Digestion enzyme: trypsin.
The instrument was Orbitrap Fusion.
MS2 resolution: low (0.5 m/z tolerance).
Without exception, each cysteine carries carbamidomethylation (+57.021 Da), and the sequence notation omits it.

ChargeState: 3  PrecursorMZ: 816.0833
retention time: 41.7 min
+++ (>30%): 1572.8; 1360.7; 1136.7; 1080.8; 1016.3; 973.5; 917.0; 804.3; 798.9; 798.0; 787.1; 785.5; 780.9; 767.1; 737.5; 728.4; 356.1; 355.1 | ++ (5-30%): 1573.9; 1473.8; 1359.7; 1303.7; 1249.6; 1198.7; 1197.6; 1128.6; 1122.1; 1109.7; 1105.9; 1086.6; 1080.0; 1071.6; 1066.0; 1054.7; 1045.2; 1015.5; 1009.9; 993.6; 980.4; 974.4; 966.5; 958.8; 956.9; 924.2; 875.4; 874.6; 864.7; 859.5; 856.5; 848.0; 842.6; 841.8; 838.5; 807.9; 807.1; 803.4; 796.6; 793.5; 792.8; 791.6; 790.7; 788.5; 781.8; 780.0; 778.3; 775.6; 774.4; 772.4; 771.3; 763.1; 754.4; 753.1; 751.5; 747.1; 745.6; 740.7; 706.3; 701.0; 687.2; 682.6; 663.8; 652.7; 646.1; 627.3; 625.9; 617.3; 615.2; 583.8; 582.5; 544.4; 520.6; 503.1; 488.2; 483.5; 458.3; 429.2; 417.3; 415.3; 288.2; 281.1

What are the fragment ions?
y(2) (288.2), y(3) (417.3), b(4) (429.2), a(5) (458.3), y(4) (488.2), b(6) (615.2), y(5) (617.3), b(7) (728.4), b(13)++ (737.5), b(14)++ (787.1), y(13)++ (803.4), y(8) (973.5), y(8) isotope (974.4), b(18)++ (1015.5), y(18)++ (1045.2), b(19)++ (1080.0), y(9) (1086.6), y(19)++ (1109.7), b(20)++ (1136.7), b(11) (1197.6), b(11) isotope (1198.7), y(10) (1249.6), b(12) (1360.7), b(14) (1572.8), b(14) isotope (1573.9)

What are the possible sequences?
DLEAGEILDQIYLVEQEAEIR (99%)

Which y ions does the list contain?
y2, y3, y4, y5, y8, y9, y10, y13, y18 and y19.

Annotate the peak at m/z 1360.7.
The ion at m/z 1360.7 is b(12), corresponding to the first 12 residues (DLEAGEILDQIY), charge 1+.